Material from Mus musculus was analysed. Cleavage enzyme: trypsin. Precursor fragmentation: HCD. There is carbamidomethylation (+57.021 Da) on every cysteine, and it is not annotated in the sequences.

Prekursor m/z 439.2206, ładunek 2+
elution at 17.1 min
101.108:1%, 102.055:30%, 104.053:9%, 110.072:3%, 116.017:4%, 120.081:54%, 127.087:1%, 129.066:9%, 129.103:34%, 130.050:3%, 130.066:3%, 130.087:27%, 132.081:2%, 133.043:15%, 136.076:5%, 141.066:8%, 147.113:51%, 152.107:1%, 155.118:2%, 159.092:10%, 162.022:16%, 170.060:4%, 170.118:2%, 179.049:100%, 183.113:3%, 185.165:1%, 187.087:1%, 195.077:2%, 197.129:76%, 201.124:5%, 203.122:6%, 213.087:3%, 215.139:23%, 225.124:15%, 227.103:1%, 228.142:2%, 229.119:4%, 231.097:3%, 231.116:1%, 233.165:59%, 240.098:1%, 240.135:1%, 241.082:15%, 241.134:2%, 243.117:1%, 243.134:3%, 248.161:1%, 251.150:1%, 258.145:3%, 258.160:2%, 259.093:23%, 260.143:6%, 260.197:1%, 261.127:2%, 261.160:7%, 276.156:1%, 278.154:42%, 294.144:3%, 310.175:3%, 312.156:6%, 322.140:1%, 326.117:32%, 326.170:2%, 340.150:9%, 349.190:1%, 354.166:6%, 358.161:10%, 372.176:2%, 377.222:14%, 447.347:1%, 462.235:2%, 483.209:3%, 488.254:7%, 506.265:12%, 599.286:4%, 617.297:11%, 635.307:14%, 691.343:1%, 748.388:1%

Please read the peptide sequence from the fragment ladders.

At charge 2+, a precursor m/z of 439.2206 gives a neutral mass of 876.427 Da.

y ladder, read from the C-terminal end, beginning with water plus a proton (19.018):
y1 147.113: +128.095 = K
y2 278.154: +131.041 = M
y3 377.222: +99.068 = V
y4 506.265: +129.043 = E
y5 635.307: +129.042 = E
y6 748.388: +113.081 = L/I
Delta (MH+ - last y): 129.05 = E

b series read N-terminus first; origin at a proton (1.007):
b2 243.134: +242.127 = a gap that could be E + L/I, or K + N
b3 372.176: +129.042 = E

We match the spectrum to ELEEVMK, calculated mass 876.426 Da. Telling L from I takes more than these masses.

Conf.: 99%
Ions assigned: {"147.113": "y1", "278.154": "y2", "377.222": "y3", "506.265": "y4", "635.307": "y5", "748.388": "y6", "243.134": "b2", "372.176": "b3", "129.103": "y1-H2O", "130.087": "y1-NH3", "260.143": "y2-H2O", "261.127": "y2-NH3", "488.254": "y4-H2O", "617.297": "y5-H2O", "225.124": "b2-H2O", "354.166": "b3-H2O", "483.209": "b4-H2O", "102.055": "a1", "215.139": "a2", "340.150": "internal EEV-H2O", "358.161": "internal EEV", "101.108": "Imm-K", "104.053": "Imm-M"}